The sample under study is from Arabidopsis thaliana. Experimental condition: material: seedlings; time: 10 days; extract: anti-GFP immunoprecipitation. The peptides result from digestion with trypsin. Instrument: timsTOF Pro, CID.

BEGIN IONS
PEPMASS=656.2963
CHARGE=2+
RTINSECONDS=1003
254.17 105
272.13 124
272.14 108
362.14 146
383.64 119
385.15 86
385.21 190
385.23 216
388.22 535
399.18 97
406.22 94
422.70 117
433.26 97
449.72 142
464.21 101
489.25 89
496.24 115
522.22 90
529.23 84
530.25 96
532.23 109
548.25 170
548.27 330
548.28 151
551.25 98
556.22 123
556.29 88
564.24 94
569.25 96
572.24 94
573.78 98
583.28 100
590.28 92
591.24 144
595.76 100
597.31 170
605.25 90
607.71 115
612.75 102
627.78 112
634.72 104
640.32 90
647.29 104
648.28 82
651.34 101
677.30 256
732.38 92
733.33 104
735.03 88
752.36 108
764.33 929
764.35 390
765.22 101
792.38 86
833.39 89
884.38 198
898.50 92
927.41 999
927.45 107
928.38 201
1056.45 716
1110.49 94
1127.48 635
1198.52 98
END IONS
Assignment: IAAEYSEC[+57.0215]PSGK
Conf.: 99%
Modifications: carbamidomethylation on C8 | Theoretical neutral mass: 1310.5813 Da | Error: -2.5 ppm | Share of listed intensity explained: 52% | Bond coverage: 8 of 11 | Protein: Peptidyl-prolyl cis-trans isomerase (At1g26550, A0A178WE75) | Species: Arabidopsis thaliana | Precursor neutral mass: 1310.578 Da | Residues the ladder does not order: P9-K12
Assignments: y4 at 388.22; y5 at 548.25; y6 at 677.30; y7 at 764.33; y8 at 927.41; y9 at 1056.45; y10 at 1127.48; y10(2+) at 564.24; y11 at 1198.52; b4 at 385.21; b5 at 548.27; b7 at 764.35; y5-H2O at 530.25; y11-NH3(2+) at 591.24; parent-H2O(2+) at 647.29; internal AAE at 272.13